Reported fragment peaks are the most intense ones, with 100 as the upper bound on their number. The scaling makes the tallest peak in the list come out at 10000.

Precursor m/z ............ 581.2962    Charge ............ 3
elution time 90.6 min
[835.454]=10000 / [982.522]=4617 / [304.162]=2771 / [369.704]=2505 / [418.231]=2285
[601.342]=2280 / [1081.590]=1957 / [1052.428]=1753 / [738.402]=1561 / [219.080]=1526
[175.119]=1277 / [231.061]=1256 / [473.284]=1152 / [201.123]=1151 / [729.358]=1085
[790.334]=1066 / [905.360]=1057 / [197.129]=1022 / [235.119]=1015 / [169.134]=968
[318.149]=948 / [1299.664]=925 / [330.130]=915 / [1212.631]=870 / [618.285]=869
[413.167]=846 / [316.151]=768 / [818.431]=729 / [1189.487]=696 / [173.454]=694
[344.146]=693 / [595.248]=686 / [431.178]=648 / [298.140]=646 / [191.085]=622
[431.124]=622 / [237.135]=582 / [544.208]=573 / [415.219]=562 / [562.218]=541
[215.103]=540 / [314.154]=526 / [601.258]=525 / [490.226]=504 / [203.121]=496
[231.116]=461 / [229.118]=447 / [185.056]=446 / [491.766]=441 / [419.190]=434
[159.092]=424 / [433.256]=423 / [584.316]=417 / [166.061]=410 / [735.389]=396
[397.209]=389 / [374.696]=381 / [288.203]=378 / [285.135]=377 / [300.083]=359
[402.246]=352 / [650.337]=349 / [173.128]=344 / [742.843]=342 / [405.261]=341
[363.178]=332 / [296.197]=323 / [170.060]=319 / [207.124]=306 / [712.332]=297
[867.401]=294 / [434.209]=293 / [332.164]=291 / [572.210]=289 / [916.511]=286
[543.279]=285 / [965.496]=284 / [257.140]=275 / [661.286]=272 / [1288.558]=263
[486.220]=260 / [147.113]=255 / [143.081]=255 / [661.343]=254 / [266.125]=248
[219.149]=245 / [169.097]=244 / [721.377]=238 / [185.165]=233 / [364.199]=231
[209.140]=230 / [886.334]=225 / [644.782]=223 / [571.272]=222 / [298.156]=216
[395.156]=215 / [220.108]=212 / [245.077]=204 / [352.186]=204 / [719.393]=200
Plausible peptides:
#1 VN(deam)DLSMVFPHQANLR (98%)
Mods: deamidation on N2; Elemental formula: C76H120N22O23S; Theoretical neutral mass: 1740.8617 Da; Precursor mass error: +2.9 ppm; Cleavages seen: 13 of 14; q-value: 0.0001; Protein's organism: Fusobacterium nucleatum; Precursor neutral mass: 1740.867 Da; Stretches of unproven order: V1-N2
Assigned peaks: 173.128 -> int(LS-CO), 175.119 -> y1, 191.085 -> int(SM-CO), 201.123 -> int(LS), 203.121 -> int(MV-CO), 207.124 -> int(PH-CO), 215.103 -> b2, 219.080 -> int(SM), 229.118 -> int(DL), 231.061 -> int(N(deam)D), 231.116 -> int(MV), 235.119 -> int(PH), 266.125 -> int(HQ), 288.203 -> y2, 298.140 -> int(DLS-H2O), 314.154 -> int(LSM-H2O), 316.151 -> int(DLS), 318.149 -> int(SMV), 330.130 -> b3, 332.164 -> int(LSM), 344.146 -> int(N(deam)DL), 363.178 -> int(PHQ), 369.704 -> y6++, 402.246 -> y3, 418.231 -> y7++, 431.178 -> int(N(deam)DLS), 473.284 -> y4, 491.766 -> y8++, 571.272 -> b10++, 584.316 -> y5-NH3, 601.342 -> y5, 650.337 -> y11++, 661.286 -> b6, 661.343 -> int(PHQANL), 721.377 -> y6-NH3, 738.402 -> y6, 818.431 -> y7-NH3, 835.454 -> y7, 965.496 -> y8-NH3, 982.522 -> y8, 1081.590 -> y9, 1212.631 -> y10, 1299.664 -> y11

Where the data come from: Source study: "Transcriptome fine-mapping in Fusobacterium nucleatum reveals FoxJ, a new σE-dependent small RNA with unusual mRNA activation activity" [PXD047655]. Biological source: Fusobacterium nucleatum subsp. nucleatum ATCC 23726. Sample details: strain: ATCC 23726; material: cells; genome: NZ_CP028109.1. Enzyme used for proteolysis: trypsin. Acquired on Orbitrap Fusion with HCD.